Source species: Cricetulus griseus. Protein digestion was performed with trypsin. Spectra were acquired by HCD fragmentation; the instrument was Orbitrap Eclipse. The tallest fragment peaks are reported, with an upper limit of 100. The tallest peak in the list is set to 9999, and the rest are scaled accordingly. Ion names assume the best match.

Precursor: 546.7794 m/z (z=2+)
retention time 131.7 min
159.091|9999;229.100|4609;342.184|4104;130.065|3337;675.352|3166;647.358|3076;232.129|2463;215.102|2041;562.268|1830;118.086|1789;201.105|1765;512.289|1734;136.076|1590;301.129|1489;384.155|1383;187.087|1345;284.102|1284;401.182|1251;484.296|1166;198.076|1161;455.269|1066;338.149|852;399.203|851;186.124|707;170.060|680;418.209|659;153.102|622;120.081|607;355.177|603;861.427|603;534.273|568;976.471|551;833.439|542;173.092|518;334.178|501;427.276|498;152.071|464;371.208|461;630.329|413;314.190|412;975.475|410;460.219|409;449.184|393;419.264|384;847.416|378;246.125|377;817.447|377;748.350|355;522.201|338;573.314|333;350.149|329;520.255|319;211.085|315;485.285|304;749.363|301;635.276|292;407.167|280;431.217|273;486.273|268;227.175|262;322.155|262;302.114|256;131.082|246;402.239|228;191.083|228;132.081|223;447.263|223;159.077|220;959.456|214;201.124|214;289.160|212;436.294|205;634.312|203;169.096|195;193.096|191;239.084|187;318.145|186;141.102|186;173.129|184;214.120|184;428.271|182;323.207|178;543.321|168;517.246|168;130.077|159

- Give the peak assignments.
  118.086 = y1, 136.076 = imm. Y, 159.091 = imm. W, 201.105 = a2, 214.120 = y2-H2O, 215.102 = y2-NH3, 227.175 = int(IL), 229.100 = b2, 232.129 = y2, 301.129 = int(WN), 314.190 = a3, 322.155 = int(YW-CO), 334.178 = int(LGY), 342.184 = b3, 350.149 = int(YW), 401.182 = y3-NH3, 418.209 = y3, 427.276 = a4, 447.263 = int(ILGY), 455.269 = b4, 484.296 = a5, 512.289 = b5, 520.255 = int(LGYW), 647.358 = a6, 675.352 = b6, 833.439 = a7, 861.427 = b7, 975.475 = b8

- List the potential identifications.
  {"PMILGYWNV": 0.99}

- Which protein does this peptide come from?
  Glutathione S-transferase (LOC100766772, A0A8C2M6S0), residues 2 to 10.

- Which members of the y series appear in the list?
  y1, y2 and y3.

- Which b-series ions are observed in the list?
  b2, b3, b4, b5, b6, b7 and b8.